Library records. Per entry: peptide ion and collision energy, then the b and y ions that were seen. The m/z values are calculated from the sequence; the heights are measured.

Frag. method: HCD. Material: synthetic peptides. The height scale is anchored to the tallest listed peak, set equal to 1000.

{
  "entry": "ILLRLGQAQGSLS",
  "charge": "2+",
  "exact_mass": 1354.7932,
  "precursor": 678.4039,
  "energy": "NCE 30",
  "peaks": [[106.0499, 60, "y1"], [219.1339, 710, "y2"], [227.1754, 680, "b2"], [306.1660, 50, "y3"], [340.2595, 60, "b3"], [363.1874, 100, "y4"], [397.7660, 70, "b7^2+"], [433.2845, 150, "b8^2+"], [491.2460, 130, "y5"], [496.3606, 440, "b4"], [497.3138, 400, "b9^2+"], [525.8246, 460, "b10^2+"], [569.3406, 370, "b11^2+"], [609.4446, 210, "b5"], [666.4661, 170, "b6"], [794.5247, 670, "b7"], [865.5618, 800, "b8"], [993.6204, 800, "b9"], [1016.5483, 140, "y10"], [1050.6418, 350, "b10"], [1129.6324, 300, "y11"], [1137.6738, 1000, "b11"], [1242.7164, 40, "y12"]]
}

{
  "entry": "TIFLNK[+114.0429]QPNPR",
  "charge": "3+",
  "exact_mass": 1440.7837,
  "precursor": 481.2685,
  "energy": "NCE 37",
  "peaks": [[175.1190, 340, "y1"], [215.1390, 270, "b2"], [272.1717, 200, "y2"], [386.2146, 60, "y3"], [483.2674, 1000, "y4"], [484.2570, 220, "y7^2+"], [611.3260, 240, "y5"], [853.4639, 150, "y6"], [967.5068, 230, "y7"], [1080.5908, 30, "y8"]]
}

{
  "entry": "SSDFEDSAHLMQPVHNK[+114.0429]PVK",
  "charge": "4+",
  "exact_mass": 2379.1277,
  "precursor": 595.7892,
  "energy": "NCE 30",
  "peaks": [[147.1128, 250, "y1"], [175.0713, 590, "b2"], [290.0983, 210, "b3"], [343.2340, 160, "y3"], [418.7405, 210, "y6^2+"], [514.6172, 80, "y12^3+"], [516.8011, 300, "y8^2+"], [567.3069, 100, "y14^3+"], [585.3719, 90, "y4"], [605.6492, 320, "y15^3+"], [646.3506, 180, "y10^2+"], [648.6634, 550, "y16^3+"], [697.6862, 920, "y17^3+"], [699.4148, 220, "y5"], [702.8926, 260, "y11^2+"], [736.0285, 1000, "y18^3+"], [765.0392, 170, "y19^3+"], [771.4221, 420, "y12^2+"], [806.9407, 100, "y13^2+"], [836.4737, 430, "y6"], [850.4567, 150, "y14^2+"], [907.9702, 390, "y15^2+"], [935.5421, 50, "y7"], [972.4915, 390, "y16^2+"], [1032.5948, 260, "y8"], [1291.6940, 60, "y10"]]
}

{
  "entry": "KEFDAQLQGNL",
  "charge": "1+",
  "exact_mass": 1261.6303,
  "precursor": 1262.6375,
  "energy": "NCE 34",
  "peaks": [[246.1448, 80, "y2"], [258.1448, 330, "b2"], [405.2133, 440, "b3"], [431.2249, 260, "y4"], [520.2402, 840, "b4"], [544.3090, 150, "y5"], [591.2773, 580, "b5"], [719.3359, 790, "b6"], [832.4199, 1000, "b7"], [960.4785, 310, "b8"], [1017.5000, 130, "b9"]]
}

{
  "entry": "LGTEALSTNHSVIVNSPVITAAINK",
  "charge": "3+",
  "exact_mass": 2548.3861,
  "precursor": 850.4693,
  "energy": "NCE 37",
  "peaks": [[131.0815, 70, "y2^2+"], [147.1128, 190, "y1"], [171.1128, 390, "b2"], [261.1557, 1000, "y2"], [272.1605, 360, "b3"], [374.2398, 430, "y3"], [401.2031, 90, "b4"], [445.2769, 610, "y4"], [463.7871, 80, "y9^2+"], [472.2402, 250, "b5"], [516.3140, 390, "y5"], [556.2725, 160, "b11^2+"], [585.3243, 120, "b6"], [605.8068, 50, "b12^2+"], [617.3617, 770, "y6"], [730.4457, 620, "y7"], [829.5142, 240, "y8"], [926.5670, 670, "y9"], [1013.5990, 240, "y10"], [1024.5059, 200, "b10"], [1111.5378, 280, "b11"], [1127.6418, 320, "y11"], [1210.6062, 560, "b12"], [1226.7103, 160, "y12"], [1323.6903, 240, "b13"], [1339.7944, 130, "y13"], [1422.7587, 70, "b14"]]
}